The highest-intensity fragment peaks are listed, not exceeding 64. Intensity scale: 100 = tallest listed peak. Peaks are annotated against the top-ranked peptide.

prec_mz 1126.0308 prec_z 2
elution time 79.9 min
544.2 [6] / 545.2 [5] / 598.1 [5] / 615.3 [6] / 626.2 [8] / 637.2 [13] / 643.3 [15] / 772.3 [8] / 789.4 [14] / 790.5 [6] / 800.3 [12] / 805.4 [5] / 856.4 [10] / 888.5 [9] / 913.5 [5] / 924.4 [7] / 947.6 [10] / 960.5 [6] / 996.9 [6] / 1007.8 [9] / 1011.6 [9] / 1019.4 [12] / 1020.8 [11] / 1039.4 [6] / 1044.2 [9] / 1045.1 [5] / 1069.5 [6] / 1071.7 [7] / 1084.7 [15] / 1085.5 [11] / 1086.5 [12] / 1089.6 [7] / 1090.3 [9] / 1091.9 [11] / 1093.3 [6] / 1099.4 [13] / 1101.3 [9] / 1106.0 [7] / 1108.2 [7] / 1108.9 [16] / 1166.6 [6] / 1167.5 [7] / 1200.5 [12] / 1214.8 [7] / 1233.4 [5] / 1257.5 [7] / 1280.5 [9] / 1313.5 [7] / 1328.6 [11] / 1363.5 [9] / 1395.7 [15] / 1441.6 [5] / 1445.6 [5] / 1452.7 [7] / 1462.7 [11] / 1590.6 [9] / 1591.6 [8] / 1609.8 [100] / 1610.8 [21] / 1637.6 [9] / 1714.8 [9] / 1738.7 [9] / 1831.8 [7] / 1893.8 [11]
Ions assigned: 1395.7 = y12, 643.3 = y6-H2O, 789.4 = y7, 1019.4 = y9, 1085.5 = b10, 1462.7 = b13, 856.4 = b8, 888.5 = y8, 1738.7 = y15, 1637.6 = y14, 1363.5 = b12, 1280.5 = y11, 772.3 = y7-NH3, 1831.8 = b16, 790.5 = y7 isotope, 1166.6 = y10, 960.5 = y17-H2O(2+), 1445.6 = b13-NH3
Best match: DPTAQTELDNFMVQQLDGTK (confidence 99%)
PTMs: none
Calculated mass: 2250.0474 Da
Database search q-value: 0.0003
Precursor neutral mass: 2250.047 Da
Order not shown by the fragments: D1-Q5, E7-L8, Q14-L16, D17-K20

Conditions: The enzyme used for digestion was trypsin. Fragmentation = CID. Expect fragment mass errors of up to 0.5 m/z.